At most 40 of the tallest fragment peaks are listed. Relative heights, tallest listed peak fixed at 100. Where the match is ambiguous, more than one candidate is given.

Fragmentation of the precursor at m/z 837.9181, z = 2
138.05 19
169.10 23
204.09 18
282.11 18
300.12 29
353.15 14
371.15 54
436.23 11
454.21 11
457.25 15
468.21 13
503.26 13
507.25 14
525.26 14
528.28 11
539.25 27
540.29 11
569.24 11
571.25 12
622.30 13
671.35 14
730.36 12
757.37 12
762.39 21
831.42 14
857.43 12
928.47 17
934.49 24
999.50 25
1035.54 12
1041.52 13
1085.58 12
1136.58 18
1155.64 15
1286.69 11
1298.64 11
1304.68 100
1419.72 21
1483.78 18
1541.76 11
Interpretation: APSDPATTTAKADAASSL
Estimated confidence: almost certain, 99%
Competing matches: nothing close
Molecular formula: C69H115N19O29
Calculated mass: 1673.8108 Da
Precursor error: +6.5 ppm
Intensity explained: 57%
Species: Homo sapiens
Observed mass: 1673.822 Da
Order not shown by the fragments: A1-P2, T9-A10, A12-A14, A15-L18
Explained peaks:
mz,ion
169.10,b2
282.11,int PSD-H2O
300.12,int PSD
353.15,b4-H2O
371.15,b4
468.21,b5
539.25,b6
622.30,b7-H2O
762.39,y8
934.49,y10
1035.54,y11
1041.52,b11
1136.58,y12
1286.69,y14-H2O
1298.64,b14
1304.68,y14
1419.72,y15

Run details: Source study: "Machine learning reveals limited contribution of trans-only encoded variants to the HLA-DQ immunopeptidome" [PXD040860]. The sample analysed here came from Homo sapiens. Sample details: run type: fraction series; strain: IHW09052; material: HLA-homozygous B lymphoblastoid cells; medium: RPMI with 15% fetal bovine serum and sodium pyruvate; extract: HLA-DQ-bound peptides (SPVL3 antibody affinity eluate); fraction: RP-HPLC fraction 18. Undigested sample; no protease applied. Instrument | TripleTOF 5600.